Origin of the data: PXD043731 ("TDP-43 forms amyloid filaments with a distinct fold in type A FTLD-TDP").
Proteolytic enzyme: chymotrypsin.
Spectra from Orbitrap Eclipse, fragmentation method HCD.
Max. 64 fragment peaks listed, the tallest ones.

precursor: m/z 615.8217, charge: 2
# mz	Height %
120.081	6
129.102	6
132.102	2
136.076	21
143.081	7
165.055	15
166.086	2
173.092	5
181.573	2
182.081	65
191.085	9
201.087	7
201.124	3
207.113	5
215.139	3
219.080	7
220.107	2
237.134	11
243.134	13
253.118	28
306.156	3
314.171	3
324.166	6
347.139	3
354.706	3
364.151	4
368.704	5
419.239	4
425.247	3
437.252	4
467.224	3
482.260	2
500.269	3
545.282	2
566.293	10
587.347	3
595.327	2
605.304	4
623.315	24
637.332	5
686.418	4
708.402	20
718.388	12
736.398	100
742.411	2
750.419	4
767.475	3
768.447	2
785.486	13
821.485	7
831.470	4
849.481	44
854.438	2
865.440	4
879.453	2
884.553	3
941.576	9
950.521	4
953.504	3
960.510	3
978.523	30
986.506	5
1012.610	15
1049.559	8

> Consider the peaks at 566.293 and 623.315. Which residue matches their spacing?
The interval measures 57.022 and matches glycine (G), residue mass 57.021.

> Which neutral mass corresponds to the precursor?
From (m/z − 1.00728) × 2 we get 1229.629 Da.

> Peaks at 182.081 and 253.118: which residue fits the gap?
The spacing of 71.037 matches alanine (A), whose residue mass is 71.037.

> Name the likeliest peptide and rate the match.
VHSLEGLIEAY
Confidence: 99%
Other candidates: -

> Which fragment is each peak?
m/z 736.40: b7
m/z 182.08: y1
m/z 849.48: b8
m/z 978.52: b9
m/z 253.12: y2
m/z 623.32: b6
m/z 136.08: imm Y
m/z 708.40: a7
m/z 243.13: internal-LE
m/z 718.39: b7-H2O
m/z 237.13: b2
m/z 566.29: b5
m/z 1049.56: b10
m/z 821.49: a8
m/z 201.09: internal-EA
m/z 324.17: b3
m/z 368.70: b7^2
m/z 173.09: internal-EA-CO
m/z 419.24: b4-H2O
m/z 605.30: b6-H2O
m/z 364.15: y3-H2O
m/z 437.25: b4
m/z 831.47: b8-H2O
m/z 425.25: b8^2
m/z 314.17: internal-IEA
m/z 960.51: b9-H2O
m/z 201.12: internal-SL
m/z 467.22: internal-HSLE
m/z 215.14: internal-LE-CO
m/z 306.16: b3-H2O
Further peaks fit a co-eluting peptide: SMAGVVVRADIL [z=2] - y1 132.10, b2 219.08, b4 347.14, y5 587.35, y6 686.42, y7 785.49, y8 884.55, y9 941.58, b10 986.51, y10 1012.61